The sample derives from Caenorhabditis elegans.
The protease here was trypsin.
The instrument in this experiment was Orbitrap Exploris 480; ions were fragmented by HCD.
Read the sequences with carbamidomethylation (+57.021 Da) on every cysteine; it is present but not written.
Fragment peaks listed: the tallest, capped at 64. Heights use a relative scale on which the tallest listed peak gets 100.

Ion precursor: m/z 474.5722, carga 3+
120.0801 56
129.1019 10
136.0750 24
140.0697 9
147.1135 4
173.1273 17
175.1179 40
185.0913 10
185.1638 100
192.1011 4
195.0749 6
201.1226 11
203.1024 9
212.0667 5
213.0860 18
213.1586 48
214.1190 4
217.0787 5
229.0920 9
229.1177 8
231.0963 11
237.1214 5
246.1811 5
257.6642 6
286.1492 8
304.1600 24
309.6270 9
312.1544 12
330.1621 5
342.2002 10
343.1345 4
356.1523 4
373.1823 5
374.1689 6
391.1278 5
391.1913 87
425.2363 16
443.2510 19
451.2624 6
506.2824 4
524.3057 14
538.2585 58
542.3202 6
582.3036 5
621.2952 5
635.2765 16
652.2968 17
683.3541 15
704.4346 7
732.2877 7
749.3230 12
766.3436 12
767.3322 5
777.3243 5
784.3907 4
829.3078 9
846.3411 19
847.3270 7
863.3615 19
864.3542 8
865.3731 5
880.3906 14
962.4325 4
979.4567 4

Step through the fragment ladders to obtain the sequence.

The 3+ precursor at m/z 474.5722 corresponds to a neutral mass of 1420.695 Da.

y series read C-terminus first; origin at water plus a proton (19.018):
y1 175.1179: +156.1001 = R
y2 304.1600: +129.0421 = E
y3 391.1913: +87.0313 = S
y4 538.2585: +147.0672 = F
y5 652.2968: +114.0383 = N
y6 766.3436: +114.0468 = N
y7 880.3906: +114.0470 = N
y8 979.4567: +99.0661 = V
From the final y ion to the full peptide (MH+): 442.25 = a gap, left open

b ions: N-terminus first, starting mass one proton (1.007):
b2 213.1586: +212.1513 = maybe L/I + V; order not shown
b3 342.2002: +129.0416 = E
b4 443.2510: +101.0508 = T
b5 542.3202: +99.0692 = V

Partial sequence: <gap 212.1513>ETVNNNFSER.

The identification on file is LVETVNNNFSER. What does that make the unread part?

The gap of 212.1513 is LV, calculated 212.152.
Whole peptide: calculated 1420.695 Da, measured 1420.695.

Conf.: firm, 99%
Ion assignments: F immonium at 120.0801, int(TV-CO) at 173.1273, y_1 at 175.1179, a_2 at 185.1638, int(TV) at 201.1226, int(ET-CO) at 203.1024, int(ET-H2O) at 213.0860, b_2 at 213.1586, int(VN) at 214.1190, int(SE) at 217.0787, int(NN) at 229.0920, int(VE) at 229.1177, int(ET) at 231.0963, y_2-H2O at 286.1492, y_2 at 304.1600, int(VET-H2O) at 312.1544, int(VET) at 330.1621, b_3 at 342.2002, int(NNN) at 343.1345, y_3-H2O at 373.1823, y_3-NH3 at 374.1689, y_3 at 391.1913, b_4-H2O at 425.2363, b_4 at 443.2510, b_5-H2O at 524.3057, y_4 at 538.2585, b_5 at 542.3202, y_5-NH3 at 635.2765, y_5 at 652.2968, y_6-NH3 at 749.3230, y_6 at 766.3436, y_7-NH3 at 863.3615, y_7 at 880.3906, y_8-NH3 at 962.4325, y_8 at 979.4567